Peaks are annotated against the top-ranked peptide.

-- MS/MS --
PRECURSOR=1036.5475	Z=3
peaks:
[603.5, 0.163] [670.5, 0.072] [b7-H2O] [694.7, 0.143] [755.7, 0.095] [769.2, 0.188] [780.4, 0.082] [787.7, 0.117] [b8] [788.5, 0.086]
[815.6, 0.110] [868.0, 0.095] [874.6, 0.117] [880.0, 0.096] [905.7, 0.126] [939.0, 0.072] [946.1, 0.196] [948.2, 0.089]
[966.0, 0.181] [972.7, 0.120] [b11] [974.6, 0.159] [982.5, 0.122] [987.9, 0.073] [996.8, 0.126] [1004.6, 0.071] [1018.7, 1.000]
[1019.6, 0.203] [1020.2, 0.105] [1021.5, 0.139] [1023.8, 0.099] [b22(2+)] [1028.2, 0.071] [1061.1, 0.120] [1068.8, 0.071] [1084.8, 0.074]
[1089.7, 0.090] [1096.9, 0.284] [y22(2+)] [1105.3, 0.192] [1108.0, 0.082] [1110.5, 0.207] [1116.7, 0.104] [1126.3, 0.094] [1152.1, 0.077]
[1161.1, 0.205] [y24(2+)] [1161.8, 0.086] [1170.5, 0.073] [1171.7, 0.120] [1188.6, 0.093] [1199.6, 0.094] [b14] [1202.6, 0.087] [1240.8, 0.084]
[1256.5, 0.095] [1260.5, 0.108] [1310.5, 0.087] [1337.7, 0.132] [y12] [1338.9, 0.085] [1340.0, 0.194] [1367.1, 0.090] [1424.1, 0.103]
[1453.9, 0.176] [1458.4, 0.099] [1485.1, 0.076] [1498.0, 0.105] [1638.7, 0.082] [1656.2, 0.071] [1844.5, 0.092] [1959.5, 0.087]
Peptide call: TLESSAVVAGGGAVEAALSVYLENLATTLGSR as its M+1 isotope (doubtful, 20%); alternatively TLESSAVVAGGGAVEAALSVYLEN[Deamidated]LATTLGSR (doubtful, 10%)
The 1 Da shift has two readings: isotope or deamidation.
Measured neutral mass: 3106.621 Da (M+1 peak)

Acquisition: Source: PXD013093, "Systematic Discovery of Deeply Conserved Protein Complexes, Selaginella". The specimen is from Selaginella moellendorffii. Sample conditions: run type: fraction series; material: green tissue; extract: native protein extract, size exclusion chromatography; fraction: SEC fraction 06. Protein digestion was performed with trypsin. The instrument used was Orbitrap Fusion Lumos. Fragments were measured at unit resolution, so match them within 0.5 m/z.